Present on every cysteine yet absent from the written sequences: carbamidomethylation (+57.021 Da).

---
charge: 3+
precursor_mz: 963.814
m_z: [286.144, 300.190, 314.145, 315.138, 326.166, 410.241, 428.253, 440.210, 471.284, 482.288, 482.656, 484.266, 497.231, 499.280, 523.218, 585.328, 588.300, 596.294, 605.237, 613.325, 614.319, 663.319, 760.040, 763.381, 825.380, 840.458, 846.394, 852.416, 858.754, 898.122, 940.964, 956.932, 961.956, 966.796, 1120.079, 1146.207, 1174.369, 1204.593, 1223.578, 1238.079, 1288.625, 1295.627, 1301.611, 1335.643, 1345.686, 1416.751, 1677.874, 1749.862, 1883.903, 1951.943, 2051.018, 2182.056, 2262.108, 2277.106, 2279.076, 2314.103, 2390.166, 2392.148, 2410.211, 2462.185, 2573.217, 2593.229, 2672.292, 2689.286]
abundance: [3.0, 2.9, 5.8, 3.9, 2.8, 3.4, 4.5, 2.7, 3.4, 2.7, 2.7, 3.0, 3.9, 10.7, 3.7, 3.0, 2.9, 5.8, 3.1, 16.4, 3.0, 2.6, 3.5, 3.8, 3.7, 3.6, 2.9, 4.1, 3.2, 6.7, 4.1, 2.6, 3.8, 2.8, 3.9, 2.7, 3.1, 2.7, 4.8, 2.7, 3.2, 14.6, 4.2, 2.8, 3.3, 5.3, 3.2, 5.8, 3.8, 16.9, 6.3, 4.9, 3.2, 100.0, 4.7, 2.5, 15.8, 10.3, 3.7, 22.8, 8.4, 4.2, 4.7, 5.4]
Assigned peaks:
mz,ion
588.300,y5
1335.643,y11
1749.862,y15
940.964,y16^2+ +M
1951.943,y17 +A
2051.018,y18 +V
2277.106,y20 +PE
2462.185,y22 +AN
1295.627,y23^2+ +Q
2689.286,y24 +V
300.190,b3 +SLV
428.253,b4 +Q
499.280,b5 +A
613.325,b6 +N
286.144,y5-NH3^2+
2573.217,y23-NH3
2672.292,y24-NH3
410.241,b4-H2O
596.294,b6-NH3
314.145,int QAN
440.210,int NPEV
Best match: SLVQANPEVAMDSIVHMTQHISPTQR
Estimated confidence: 90%
Modified residues: none | Elemental formula: C122H201N37O40S2 | Theoretical neutral mass: 2888.4273 Da | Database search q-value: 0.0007 | From protein: Acetyl-CoA carboxylase 1 (Acaca, Q5SWU9) | Residues: 2305-2330 | Taxon: Mus musculus | Measured neutral mass: 2888.420 Da | Order not fixed by the main ion series: S1-L2, P7-E8, D12-V15, H16-I21, S22-R26

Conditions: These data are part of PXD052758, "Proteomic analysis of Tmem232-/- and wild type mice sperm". The sample is from Mus musculus. Recorded for this sample: material: sperm from caudal epididymis; time: 8 weeks old; multiplexed genotypes: Tmem232 knockout and wild type. Enzyme: trypsin. Instrument | timsTOF Pro. Charge deconvolution was applied to those fragments whose charge was readable.